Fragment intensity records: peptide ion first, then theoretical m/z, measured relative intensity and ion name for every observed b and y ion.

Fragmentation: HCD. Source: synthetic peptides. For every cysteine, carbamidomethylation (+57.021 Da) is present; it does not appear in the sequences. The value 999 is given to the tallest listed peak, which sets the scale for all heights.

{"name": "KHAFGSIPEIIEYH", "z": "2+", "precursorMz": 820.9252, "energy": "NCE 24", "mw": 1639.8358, "mz": [156.077, 266.161, 319.140, 337.198, 448.183, 484.267, 540.795, 541.288, 561.267, 597.338, 628.320, 661.859, 674.351, 741.404, 743.390, 756.878, 803.393, 900.446, 967.500, 1013.530, 1080.584, 1100.562, 1157.584, 1193.668, 1304.652, 1322.710, 1375.689, 1485.774], "intensity": [619, 230, 360, 130, 180, 120, 70, 60, 120, 50, 50, 190, 50, 340, 130, 999, 90, 430, 50, 40, 90, 40, 110, 110, 140, 160, 160, 80], "ann": ["y1", "b2", "y2", "b3", "y3", "b4", "b10^2", "b5", "y4", "b11^2", "b6", "b12^2", "y5", "b7", "b13^2", "y13^2", "y6", "y7", "b9", "y8", "b10", "y9", "y10", "b11", "y11", "b12", "y12", "b13"]}

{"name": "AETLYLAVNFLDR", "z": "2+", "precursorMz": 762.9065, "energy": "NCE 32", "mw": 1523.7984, "mz": [175.119, 201.087, 290.146, 302.135, 403.230, 415.219, 474.269, 550.298, 578.282, 664.341, 691.366, 762.403, 763.410, 834.447, 947.531, 1110.594, 1223.678, 1324.726], "intensity": [270, 370, 90, 529, 60, 120, 10, 160, 70, 370, 30, 20, 559, 999, 939, 819, 130, 80], "ann": ["y1", "b2", "y2", "b3", "y3", "b4", "y8^2", "y4", "b5", "y5", "b6", "b7", "y6", "y7", "y8", "y9", "y10", "y11"]}

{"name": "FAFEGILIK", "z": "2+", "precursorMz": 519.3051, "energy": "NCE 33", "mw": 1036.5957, "mz": [147.113, 219.113, 260.197, 366.181, 373.281, 410.252, 486.365, 543.386, 665.329, 672.429, 819.497, 890.535], "intensity": [150, 490, 160, 40, 180, 50, 20, 340, 30, 400, 999, 430], "ann": ["y1", "b2", "y2", "b3", "y3", "y7^2", "y4", "y5", "b6", "y6", "y7", "y8"]}

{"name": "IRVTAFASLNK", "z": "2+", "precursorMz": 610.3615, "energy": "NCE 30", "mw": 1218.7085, "mz": [147.113, 261.156, 270.192, 340.192, 344.711, 369.261, 374.240, 380.229, 423.745, 426.235, 461.272, 470.309, 532.309, 537.309, 541.346, 553.819, 679.377, 688.414, 750.414, 759.451, 846.483, 851.462, 950.531, 959.567, 1073.610], "intensity": [559, 999, 90, 10, 40, 20, 190, 80, 110, 30, 180, 50, 110, 40, 150, 40, 60, 260, 30, 450, 659, 50, 120, 769, 480], "ann": ["y1", "y2", "b2", "y6^2", "b6^2", "b3", "y3", "b7^2", "b8^2", "y8^2", "y4", "b4", "y5", "b10^2", "b5", "y10^2", "y6", "b6", "y7", "b7", "b8", "y8", "y9", "b9", "b10"]}

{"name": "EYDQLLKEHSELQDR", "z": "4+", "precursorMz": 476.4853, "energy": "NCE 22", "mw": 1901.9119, "mz": [175.119, 290.146, 374.185, 381.191, 418.204, 418.886, 456.581, 499.267, 507.236, 531.289, 537.609, 571.283, 591.964, 627.826, 660.331, 684.367, 743.365, 747.363], "intensity": [40, 120, 10, 40, 120, 90, 290, 240, 10, 40, 999, 40, 90, 50, 10, 50, 30, 10], "ann": ["y1", "y2", "y6^2", "y9^3", "y3", "y10^3", "y11^3", "y12^3", "y8^2", "y4", "y13^3", "y9^2", "y14^3", "y10^2", "y5", "y11^2", "b12^2", "y6"]}

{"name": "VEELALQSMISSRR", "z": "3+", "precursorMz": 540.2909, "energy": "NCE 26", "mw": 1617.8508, "mz": [229.118, 358.161, 418.724, 471.245, 482.753, 539.295, 574.814, 631.356, 695.877, 760.398], "intensity": [210, 80, 20, 20, 50, 110, 230, 270, 999, 440], "ann": ["b2", "b3", "y7^2", "b4", "y8^2", "y9^2", "y10^2", "y11^2", "y12^2", "y13^2"]}

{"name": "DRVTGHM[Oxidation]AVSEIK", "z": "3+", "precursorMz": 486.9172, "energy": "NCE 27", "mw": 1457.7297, "mz": [147.113, 260.197, 333.670, 397.210, 407.187, 442.706, 476.271, 492.240, 494.250, 529.273, 535.756, 575.340, 600.277, 646.377, 656.819, 666.332, 793.412], "intensity": [500, 888, 833, 111, 666, 500, 166, 500, 55, 278, 166, 222, 999, 500, 111, 333, 278], "ann": ["y1", "y2", "b6^2", "y7^2", "b7^2", "b8^2", "y4", "b9^2", "y9^2", "b5", "b10^2", "y5", "b11^2", "y6", "b12^2", "b6", "y7"]}

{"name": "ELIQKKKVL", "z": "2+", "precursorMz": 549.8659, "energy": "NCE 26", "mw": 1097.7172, "mz": [132.102, 231.170, 243.134, 356.218, 359.265, 428.803, 434.784, 484.319, 485.345, 487.360, 615.455, 740.466, 743.514, 856.598, 868.561], "intensity": [30, 140, 290, 80, 120, 350, 260, 999, 220, 60, 160, 80, 220, 170, 130], "ann": ["y1", "y2", "b2", "b3", "y3", "y7^2", "b7^2", "b8^2", "y8^2", "y4", "y5", "b6", "y6", "y7", "b7"]}

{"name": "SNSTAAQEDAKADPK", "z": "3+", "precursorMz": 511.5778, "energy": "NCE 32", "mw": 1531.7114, "mz": [147.113, 202.082, 244.166, 289.114, 359.193, 430.230, 501.249, 536.767, 558.325, 572.286, 622.810, 629.362, 666.326, 873.431, 1001.490, 1072.527, 1143.564], "intensity": [130, 340, 999, 50, 30, 40, 90, 130, 10, 170, 50, 60, 100, 140, 130, 60, 20], "ann": ["y1", "b2", "y2", "b3", "y3", "y4", "y9^2", "y10^2", "y5", "y11^2", "y12^2", "y6", "y13^2", "y8", "y9", "y10", "y11"]}

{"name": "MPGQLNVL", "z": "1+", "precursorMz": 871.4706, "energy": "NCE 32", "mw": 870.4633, "mz": [229.101, 286.122, 414.181, 527.265, 641.308, 740.376], "intensity": [220, 147, 999, 514, 661, 676], "ann": ["b2", "b3", "b4", "b5", "b6", "b7"]}

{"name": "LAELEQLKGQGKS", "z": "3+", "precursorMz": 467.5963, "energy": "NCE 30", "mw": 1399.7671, "mz": [106.050, 185.128, 234.145, 291.166, 302.674, 314.171, 359.216, 419.225, 423.246, 427.255, 476.246, 487.767, 491.782, 544.309, 604.341, 608.830, 644.349, 684.356, 717.425, 797.440, 845.484, 974.527, 982.557, 1087.611], "intensity": [30, 699, 100, 140, 30, 270, 30, 30, 70, 40, 330, 250, 70, 569, 310, 809, 999, 90, 240, 30, 160, 210, 30, 60], "ann": ["y1", "b2", "y2", "y3", "y6^2", "b3", "y7^2", "y4", "y8^2", "b4", "y5", "y9^2", "b9^2", "y10^2", "y6", "y11^2", "y12^2", "b6", "y7", "b7", "y8", "y9", "b9", "y10"]}

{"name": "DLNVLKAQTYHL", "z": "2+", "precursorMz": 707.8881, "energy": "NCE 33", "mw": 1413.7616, "mz": [132.102, 229.118, 269.161, 343.161, 430.735, 432.224, 442.230, 487.277, 492.280, 533.272, 536.811, 555.314, 593.833, 642.341, 650.375, 661.330, 683.409, 732.367, 754.446, 860.462, 882.504, 973.547, 983.552, 1072.615, 1146.615, 1186.658], "intensity": [20, 380, 749, 999, 50, 100, 400, 50, 20, 90, 40, 70, 120, 90, 50, 60, 10, 250, 40, 240, 20, 230, 40, 60, 40, 30], "ann": ["y1", "b2", "y2", "b3", "y7^2", "y3", "b4", "y8^2", "b9^2", "y4", "y9^2", "b5", "y10^2", "b11^2", "y11^2", "y5", "b6", "y6", "b7", "y7", "b8", "y8", "b9", "y9", "b10", "y10"]}

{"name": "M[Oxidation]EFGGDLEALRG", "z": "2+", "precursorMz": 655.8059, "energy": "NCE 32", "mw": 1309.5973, "mz": [232.140, 277.085, 345.224, 416.262, 424.154, 517.767, 545.304, 653.224, 658.388, 773.415, 830.437, 887.458, 1034.526, 1163.569], "intensity": [60, 330, 50, 210, 250, 20, 170, 10, 340, 110, 240, 999, 769, 100], "ann": ["y2", "b2", "y3", "y4", "b3", "y10^2", "y5", "b6", "y6", "y7", "y8", "y9", "y10", "y11"]}